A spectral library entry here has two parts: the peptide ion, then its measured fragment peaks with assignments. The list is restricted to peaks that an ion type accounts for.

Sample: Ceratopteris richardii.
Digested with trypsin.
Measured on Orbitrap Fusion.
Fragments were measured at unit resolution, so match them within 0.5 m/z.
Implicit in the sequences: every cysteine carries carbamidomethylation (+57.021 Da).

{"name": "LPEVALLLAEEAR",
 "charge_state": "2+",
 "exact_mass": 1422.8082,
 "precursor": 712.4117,
 "m_z": [1178.57, 1084.68, 986.54, 985.54, 920.69, 914.49, 849.57, 802.55, 801.43, 736.47, 703.48, 689.31, 688.31, 656.14, 623.34, 576.25, 575.26, 504.25],
 "int": [27, 32, 30, 71, 24, 58, 43, 36, 94, 35, 65, 28, 100, 67, 51, 39, 97, 38],
 "ann": ["b11", "y10", "y9 M+1", "y9", "b9", "y8", "b8", "y7 M+1", "y7", "b7", "precursor-H2O 2+", "y6 M+1", "y6", "y12 2+", "b6", "y5 M+1", "y5", "y4"]}
Confidence: 99%

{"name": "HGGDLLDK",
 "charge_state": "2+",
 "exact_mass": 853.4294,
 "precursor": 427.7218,
 "m_z": [718.26, 717.28, 709.18, 708.23, 661.30, 660.32, 594.24, 593.26, 575.30, 489.33, 488.26, 480.20, 462.08, 418.50, 375.21, 368.15, 367.11, 262.19, 195.02, 147.15, 129.06],
 "int": [30, 82, 27, 67, 8, 23, 14, 48, 9, 12, 48, 21, 8, 100, 10, 10, 51, 26, 12, 14, 6],
 "ann": ["y7 M+1", "y7", "b7 M+1", "b7", "y6 M+1", "y6", "b6 M+1", "b6", "b6-H2O", "y4 M+1", "y4", "b5", "b5-H2O", "precursor-H2O 2+", "y3", "b4 M+1", "b4", "y2", "b2", "y1", "y1-H2O"]}
Confidence: 99%